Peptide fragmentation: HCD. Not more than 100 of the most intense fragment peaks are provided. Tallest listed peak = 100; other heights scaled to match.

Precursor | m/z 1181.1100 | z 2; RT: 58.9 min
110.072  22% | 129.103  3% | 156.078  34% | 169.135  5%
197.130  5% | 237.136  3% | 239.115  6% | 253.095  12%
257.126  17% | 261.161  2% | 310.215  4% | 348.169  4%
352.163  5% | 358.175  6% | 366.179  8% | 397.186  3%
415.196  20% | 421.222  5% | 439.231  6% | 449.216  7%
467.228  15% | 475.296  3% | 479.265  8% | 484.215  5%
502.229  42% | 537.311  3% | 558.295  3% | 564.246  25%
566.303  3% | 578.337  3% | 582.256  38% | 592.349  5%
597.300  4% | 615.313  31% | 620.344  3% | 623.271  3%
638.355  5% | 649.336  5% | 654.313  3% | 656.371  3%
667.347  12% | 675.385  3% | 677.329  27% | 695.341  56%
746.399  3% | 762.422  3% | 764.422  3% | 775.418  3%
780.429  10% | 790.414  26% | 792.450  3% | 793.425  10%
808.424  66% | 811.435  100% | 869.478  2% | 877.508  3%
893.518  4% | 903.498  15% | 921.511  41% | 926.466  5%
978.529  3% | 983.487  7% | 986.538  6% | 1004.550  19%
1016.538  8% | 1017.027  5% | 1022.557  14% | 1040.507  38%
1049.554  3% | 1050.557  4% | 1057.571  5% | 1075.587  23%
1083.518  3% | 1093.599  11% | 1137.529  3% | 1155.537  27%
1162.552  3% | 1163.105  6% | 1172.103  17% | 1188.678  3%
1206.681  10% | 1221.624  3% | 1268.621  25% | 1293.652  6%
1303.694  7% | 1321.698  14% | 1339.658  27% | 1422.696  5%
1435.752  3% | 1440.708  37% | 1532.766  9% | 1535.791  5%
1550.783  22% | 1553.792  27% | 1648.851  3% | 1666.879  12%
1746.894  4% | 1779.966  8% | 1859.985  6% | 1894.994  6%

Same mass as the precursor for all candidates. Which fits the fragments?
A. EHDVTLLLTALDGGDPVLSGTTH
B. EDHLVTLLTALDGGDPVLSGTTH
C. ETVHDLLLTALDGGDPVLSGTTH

Select C (ETVHDLLLTALDGGDPVLSGTTH). Totals of matched b and y ions: 29 for A, 27 for B and 32 for C.

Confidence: firm
Ion assignments:
110.072 → Imm-H
156.078 → y1
169.135 → internal PV-CO
197.130 → internal PV
237.136 → internal VH
239.115 → y2-H2O
253.095 → internal HD
257.126 → y2
310.215 → internal PVL
352.163 → internal VHD
358.175 → y3
366.179 → internal HDL
397.186 → y4-H2O
415.196 → y4
439.231 → a4
449.216 → b4-H2O
467.228 → b4
479.265 → internal HDLL
484.215 → y5-H2O
502.229 → y5
564.246 → b5-H2O
582.256 → b5
597.300 → y6-H2O
615.313 → y6
667.347 → a6
677.329 → b6-H2O
695.341 → b6
780.429 → a7
790.414 → b7-H2O
793.425 → y8-H2O
808.424 → b7
811.435 → y8
893.518 → a8
903.498 → b8-H2O
921.511 → b8
926.466 → y9
983.487 → y10
1004.550 → b9-H2O
1016.538 → y20^2
1022.557 → b9
1040.507 → y11
1075.587 → b10-H2O
1093.599 → b10
1137.529 → y12-H2O
1155.537 → y12
1172.103 → precursor-H2O^2
1188.678 → b11-H2O
1206.681 → b11
1268.621 → y13
1303.694 → b12-H2O
1321.698 → b12
1339.658 → y14
1422.696 → y15-H2O
1435.752 → b14
1440.708 → y15
1532.766 → b15-H2O
1535.791 → y16-H2O
1550.783 → b15
1553.792 → y16
1648.851 → y17-H2O
1666.879 → y17
1746.894 → b17
1779.966 → y18
1859.985 → b18
1894.994 → y19